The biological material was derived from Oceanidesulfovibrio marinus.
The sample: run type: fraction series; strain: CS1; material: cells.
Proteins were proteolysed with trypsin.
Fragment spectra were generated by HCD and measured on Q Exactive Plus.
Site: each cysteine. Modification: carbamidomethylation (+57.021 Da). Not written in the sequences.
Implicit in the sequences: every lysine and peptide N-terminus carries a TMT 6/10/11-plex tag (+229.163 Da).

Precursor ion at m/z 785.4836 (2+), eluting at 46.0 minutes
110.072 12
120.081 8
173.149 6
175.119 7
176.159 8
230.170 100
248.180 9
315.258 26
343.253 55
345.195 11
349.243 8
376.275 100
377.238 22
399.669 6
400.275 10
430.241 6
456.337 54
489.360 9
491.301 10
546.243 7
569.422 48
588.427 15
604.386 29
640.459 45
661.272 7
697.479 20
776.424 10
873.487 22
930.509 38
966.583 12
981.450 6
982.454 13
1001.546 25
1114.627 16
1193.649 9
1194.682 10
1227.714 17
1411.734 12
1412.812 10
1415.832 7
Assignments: tag ion = 230.17, a1 = 315.26, b1 = 343.25, y1 = 376.28, b2 = 456.34, y2 = 491.30, b3 = 569.42, y3 = 604.39, b4 = 640.46, b5 = 697.48, y6 = 873.49, y7 = 930.51, b8 = 966.58, y8 = 1001.55, y9 = 1114.63, b10 = 1194.68, y10 = 1227.71
What it could be:
  ILLAGPGDIDK [0.99]
PTMs: only the fixed ones
Elemental formula: C66[13C]8H126N14[15N]2O20
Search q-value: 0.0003
Cleavage: one end was not made by the enzyme
Residues the ladder does not order: P6-D8